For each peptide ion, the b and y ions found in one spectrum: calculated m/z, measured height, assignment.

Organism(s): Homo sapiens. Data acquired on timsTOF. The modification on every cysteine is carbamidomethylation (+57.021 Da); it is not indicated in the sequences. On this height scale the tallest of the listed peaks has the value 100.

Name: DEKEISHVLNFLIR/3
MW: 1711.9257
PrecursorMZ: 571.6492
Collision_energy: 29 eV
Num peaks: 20
288.203 51 y2
401.287 21 y3
420.198 66 b7^2
469.733 41 b8^2
502.214 13 b4
506.309 65 y8^2
548.355 22 y4
549.825 67 y9^2
583.296 35 b10^2
615.298 15 b5
656.830 49 b11^2
662.398 100 y5
670.888 92 y11^2
702.330 31 b6
734.935 42 y12^2
775.482 18 y6
839.389 45 b7
874.551 32 y7
1011.610 13 y8
1098.642 32 y9

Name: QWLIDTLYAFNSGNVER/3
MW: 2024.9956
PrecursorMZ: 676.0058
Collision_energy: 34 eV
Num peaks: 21
304.162 15 y2
315.145 33 b2
331.167 27 y6^2
388.188 26 y7^2
403.230 25 y3
428.229 13 b3
461.723 35 y8^2
517.273 26 y4
541.313 11 b4
574.294 100 y5
656.340 34 b5
661.326 71 y6
757.388 36 b6
775.369 29 y7
870.472 19 b7
922.438 33 y8
949.476 13 y16^2
993.475 17 y9
1033.535 30 b8
1104.572 16 b9
1156.538 11 y10

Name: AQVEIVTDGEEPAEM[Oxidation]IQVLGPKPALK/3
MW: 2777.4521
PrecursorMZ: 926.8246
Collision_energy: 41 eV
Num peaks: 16
299.171 95 b3
428.214 85 b4
541.298 51 b5
640.366 51 b6
655.897 74 y12^2
710.456 37 y7
856.441 38 b8
868.984 80 y16^2
962.016 49 y18^2
1019.530 75 y19^2
1050.667 36 y10
1070.054 100 y20^2
1119.588 63 y21^2
1176.130 70 y22^2
1240.651 65 y23^2
1290.185 50 y24^2

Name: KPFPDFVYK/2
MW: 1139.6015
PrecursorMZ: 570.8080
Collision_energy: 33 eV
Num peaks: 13
310.176 23 y2
373.223 19 b3
409.245 18 y3
470.276 10 b4
556.313 42 y4
585.303 24 b5
671.340 21 y5
732.372 25 b6
768.393 100 y6
831.440 50 b7
915.461 59 y7
994.503 30 b8
1012.514 22 y8

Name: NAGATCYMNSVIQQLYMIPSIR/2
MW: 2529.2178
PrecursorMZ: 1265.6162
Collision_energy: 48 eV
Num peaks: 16
375.235 30 y3
415.194 62 b5
472.288 100 y4
575.224 36 b6
585.372 75 y5
716.412 35 y6
738.288 30 b7
869.328 49 b8
879.476 38 y7
992.560 38 y8
1070.403 35 b10
1169.471 25 b11
1248.677 38 y10
1282.555 36 b12
1361.761 33 y11
1547.861 27 y13

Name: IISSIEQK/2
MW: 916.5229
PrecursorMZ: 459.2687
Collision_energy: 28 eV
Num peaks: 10
227.175 3 b2
275.171 7 y2
314.207 2 b3
401.239 3 b4
404.214 7 y3
517.298 4 y4
604.330 14 y5
643.366 1 b6
691.362 100 y6
804.446 24 y7

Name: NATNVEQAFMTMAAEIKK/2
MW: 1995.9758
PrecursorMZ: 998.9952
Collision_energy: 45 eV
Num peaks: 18
275.208 100 y2
287.135 58 b3
388.292 46 y3
500.246 65 b5
517.334 27 y4
588.372 43 y5
629.289 59 b6
659.409 65 y6
757.348 53 b7
828.385 76 b8
891.497 69 y8
975.453 33 b9
1022.537 47 y9
1106.494 41 b10
1169.606 28 y10
1240.643 58 y11
1368.701 29 y12
1497.744 48 y13

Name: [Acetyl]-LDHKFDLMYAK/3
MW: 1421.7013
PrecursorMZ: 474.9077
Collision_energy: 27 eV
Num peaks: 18
381.213 86 y3
399.693 34 b6^2
408.188 35 b3
444.220 54 y7^2
456.235 43 b7^2
508.268 54 y8^2
512.254 100 y4
521.755 35 b8^2
576.797 25 y9^2
625.338 27 y5
634.311 42 y10^2
638.805 33 b10^2
740.365 35 y6
798.378 43 b6
887.433 30 y7
911.462 13 b7
1015.528 21 y8
1042.503 16 b8

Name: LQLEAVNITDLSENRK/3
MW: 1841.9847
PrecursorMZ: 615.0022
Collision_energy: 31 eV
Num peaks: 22
242.150 37 b2
303.214 32 y2
431.225 51 y7^2
481.749 47 y8^2
538.291 68 y9^2
546.299 25 y4
555.314 26 b5
595.312 60 y10^2
633.331 43 y5
644.846 57 y11^2
680.365 44 y12^2
744.886 100 y13^2
746.416 56 y6
768.425 51 b7
801.428 68 y14^2
861.442 27 y7
865.458 33 y15^2
881.509 32 b8
962.490 40 y8
1075.574 30 y9
1189.617 36 y10
1288.686 57 y11

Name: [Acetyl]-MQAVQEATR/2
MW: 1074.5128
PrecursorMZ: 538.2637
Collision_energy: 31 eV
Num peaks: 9
302.117 14 b2
347.204 22 y3
373.154 55 b3
472.222 42 b4
476.246 100 y4
604.305 26 y5
703.373 40 y6
774.410 39 y7
902.469 24 y8

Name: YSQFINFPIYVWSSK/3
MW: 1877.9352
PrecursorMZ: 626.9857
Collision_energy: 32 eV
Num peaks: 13
379.161 91 b3
490.266 100 y8^2
507.256 43 y4
526.230 41 b4
563.800 64 y9^2
606.325 44 y5
639.314 64 b5
753.357 83 b6
769.388 24 y6
882.472 29 y7
900.425 40 b7
979.525 31 y8
1353.720 14 y11

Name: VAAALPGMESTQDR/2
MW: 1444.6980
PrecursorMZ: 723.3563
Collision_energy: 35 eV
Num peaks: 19
242.150 9 b3
290.146 9 y2
313.187 13 b4
418.204 5 y3
426.271 18 b5
519.252 9 y4
523.324 8 b6
580.345 4 b7
606.284 6 y5
711.386 2 b8
735.327 5 y6
840.428 8 b9
866.367 5 y7
923.389 6 y8
1020.441 100 y9
1133.526 5 y10
1204.563 8 y11
1275.600 4 y12
1346.637 5 y13